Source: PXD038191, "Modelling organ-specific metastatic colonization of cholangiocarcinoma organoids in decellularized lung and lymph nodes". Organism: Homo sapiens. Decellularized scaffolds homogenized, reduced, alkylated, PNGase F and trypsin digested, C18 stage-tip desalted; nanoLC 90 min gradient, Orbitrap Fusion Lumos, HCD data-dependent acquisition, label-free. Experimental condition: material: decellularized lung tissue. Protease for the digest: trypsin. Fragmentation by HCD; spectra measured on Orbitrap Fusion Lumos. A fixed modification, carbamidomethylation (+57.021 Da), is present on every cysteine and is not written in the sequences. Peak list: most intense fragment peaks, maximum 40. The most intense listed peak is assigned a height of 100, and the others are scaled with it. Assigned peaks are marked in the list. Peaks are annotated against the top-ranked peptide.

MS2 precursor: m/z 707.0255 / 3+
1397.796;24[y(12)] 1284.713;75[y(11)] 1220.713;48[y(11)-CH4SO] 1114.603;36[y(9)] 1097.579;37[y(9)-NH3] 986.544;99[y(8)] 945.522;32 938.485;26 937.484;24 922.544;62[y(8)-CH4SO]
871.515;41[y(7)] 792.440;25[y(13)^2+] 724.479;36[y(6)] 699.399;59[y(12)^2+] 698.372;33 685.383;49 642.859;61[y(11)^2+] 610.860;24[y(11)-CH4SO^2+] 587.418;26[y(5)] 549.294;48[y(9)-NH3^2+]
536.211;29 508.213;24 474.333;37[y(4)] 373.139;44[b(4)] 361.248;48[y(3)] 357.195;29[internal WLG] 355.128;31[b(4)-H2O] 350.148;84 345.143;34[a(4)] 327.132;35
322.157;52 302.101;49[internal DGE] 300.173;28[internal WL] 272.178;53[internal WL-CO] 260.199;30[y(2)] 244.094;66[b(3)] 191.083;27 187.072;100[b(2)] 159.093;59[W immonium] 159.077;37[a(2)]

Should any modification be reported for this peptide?
Yes. Present: deamidation on N11 and oxidation on M12.

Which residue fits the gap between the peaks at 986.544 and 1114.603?
Measured gap 128.059 versus residue mass 128.059: a match to glutamine (Q).

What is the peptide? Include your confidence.
1. ADGEYWLGLQN[Deamidated]M[Oxidation]HLLTLK (firm, 99%)

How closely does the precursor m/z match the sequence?
That is an error of +4.3 ppm, since the calculated m/z is 707.0225.

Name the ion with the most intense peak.
mz=187.072; ion=b(2); description=the first 2 residues (AD), charge 1+

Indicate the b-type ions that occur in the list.
b2, b3 and b4.

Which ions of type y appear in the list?
y2, y3, y4, y5, y6, y7, y8, y9, y11, y12 and y13.